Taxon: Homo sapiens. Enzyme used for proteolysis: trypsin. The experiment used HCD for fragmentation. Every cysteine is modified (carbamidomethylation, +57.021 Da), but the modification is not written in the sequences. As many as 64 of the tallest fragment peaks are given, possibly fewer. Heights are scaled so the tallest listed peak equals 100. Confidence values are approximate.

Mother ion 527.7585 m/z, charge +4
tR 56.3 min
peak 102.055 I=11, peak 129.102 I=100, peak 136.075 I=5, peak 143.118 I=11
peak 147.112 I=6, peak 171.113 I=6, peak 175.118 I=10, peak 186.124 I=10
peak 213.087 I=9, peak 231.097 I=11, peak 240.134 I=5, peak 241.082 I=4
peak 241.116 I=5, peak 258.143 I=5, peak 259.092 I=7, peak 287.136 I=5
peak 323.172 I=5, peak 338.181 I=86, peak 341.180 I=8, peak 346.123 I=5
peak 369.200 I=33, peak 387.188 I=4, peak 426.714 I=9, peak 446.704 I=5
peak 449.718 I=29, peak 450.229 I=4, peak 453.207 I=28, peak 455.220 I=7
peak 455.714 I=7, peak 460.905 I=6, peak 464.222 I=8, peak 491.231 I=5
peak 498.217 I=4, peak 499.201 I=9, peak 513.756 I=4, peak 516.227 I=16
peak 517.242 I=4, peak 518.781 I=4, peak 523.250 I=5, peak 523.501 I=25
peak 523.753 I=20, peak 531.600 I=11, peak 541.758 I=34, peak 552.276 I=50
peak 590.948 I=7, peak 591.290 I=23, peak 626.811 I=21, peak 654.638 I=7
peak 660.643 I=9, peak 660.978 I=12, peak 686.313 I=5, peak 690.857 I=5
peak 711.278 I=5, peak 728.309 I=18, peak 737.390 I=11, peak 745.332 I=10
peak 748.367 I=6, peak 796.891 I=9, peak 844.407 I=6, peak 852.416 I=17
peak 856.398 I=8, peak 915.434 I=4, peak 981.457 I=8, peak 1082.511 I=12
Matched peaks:
* 175.118 = y1
* 338.181 = y2
* 453.207 = y3
* 552.276 = y4
* 737.390 = y6
* 369.200 = y6(2+)
* 852.416 = y7
* 426.714 = y7(2+)
* 981.457 = y8
* 491.231 = y8(2+)
* 1082.511 = y9
* 541.758 = y9(2+)
* 591.290 = y10(2+)
* 626.811 = y11(2+)
* 690.857 = y12(2+)
* 460.905 = y12(3+)
* 748.367 = y13(2+)
* 796.891 = y14(2+)
* 531.600 = y14(3+)
* 660.643 = y17(3+)
* 258.143 = b2
* 387.188 = b3
* 516.227 = b4
* 728.309 = b6
* 856.398 = b7
* 464.222 = b8(2+)
* 513.756 = b9(2+)
* 686.313 = b12(2+)
* 590.948 = b16(3+)
* 240.134 = b2-H2O
* 241.116 = b2-NH3
* 498.217 = b4-H2O
* 499.201 = b4-NH3
* 711.278 = b6-NH3
* 455.220 = b8-H2O(2+)
* 455.714 = b8-NH3(2+)
* 523.250 = precursor-H2O(4+)
* 523.501 = precursor-NH3(4+)
* 143.118 = int AV-CO
* 171.113 = int AV
* 186.124 = int GK
* 213.087 = int PD
* 231.097 = int TE
* 241.082 = int EE-H2O
* 259.092 = int EE
* 341.180 = int PDK
* 346.123 = int TED
* 102.055 = Imm-E
* 136.075 = Imm-Y
* 523.753 = precursor-NH3(4+) 13C
* 660.978 = y17(3+) 13C
Candidate peptides: {"KEEEPDKAVTEDGKVDYR": "99%"}
Calculated monoisotopic mass: 2107.0069 Da | Protein match: Pre-mRNA-splicing factor ATP-dependent RNA helicase PRP16 (DHX38, Q92620) | Location: 483-500 | Neutral mass: 2107.005 Da